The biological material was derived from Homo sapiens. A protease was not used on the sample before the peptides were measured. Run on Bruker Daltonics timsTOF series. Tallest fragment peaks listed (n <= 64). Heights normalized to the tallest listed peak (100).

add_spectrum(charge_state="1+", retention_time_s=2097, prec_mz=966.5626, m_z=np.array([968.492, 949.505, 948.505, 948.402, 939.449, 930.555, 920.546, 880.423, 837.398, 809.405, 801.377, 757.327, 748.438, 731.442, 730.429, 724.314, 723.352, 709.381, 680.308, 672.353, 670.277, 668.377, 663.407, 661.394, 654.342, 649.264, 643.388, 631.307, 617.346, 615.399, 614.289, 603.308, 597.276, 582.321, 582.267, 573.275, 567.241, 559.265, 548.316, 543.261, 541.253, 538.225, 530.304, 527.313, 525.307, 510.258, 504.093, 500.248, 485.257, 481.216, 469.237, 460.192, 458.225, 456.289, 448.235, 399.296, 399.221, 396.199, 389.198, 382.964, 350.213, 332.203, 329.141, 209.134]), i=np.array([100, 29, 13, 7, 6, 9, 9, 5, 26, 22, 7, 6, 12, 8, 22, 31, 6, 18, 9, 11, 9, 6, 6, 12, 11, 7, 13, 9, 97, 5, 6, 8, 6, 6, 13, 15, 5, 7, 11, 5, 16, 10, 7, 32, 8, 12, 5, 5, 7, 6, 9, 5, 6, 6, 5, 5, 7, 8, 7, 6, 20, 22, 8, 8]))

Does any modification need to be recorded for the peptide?
No modifications to list.

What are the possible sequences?
HVIPTISSI - 0.99

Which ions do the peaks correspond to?
209.134 a(2)
350.213 b(3)
389.198 TISS internal
399.221 PTIS internal
530.304 b(5)-H2O
548.316 b(5)
617.346 y(6)
643.388 b(6)-H2O
661.394 b(6)
730.429 y(7)
731.442 y(7) isotope
748.438 b(7)
949.505 parent-NH3

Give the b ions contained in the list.
b3, b5, b6 and b7.

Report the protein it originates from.
Sodium/hydrogen exchanger 1 (SLC9A1, P19634), residues 120 to 128.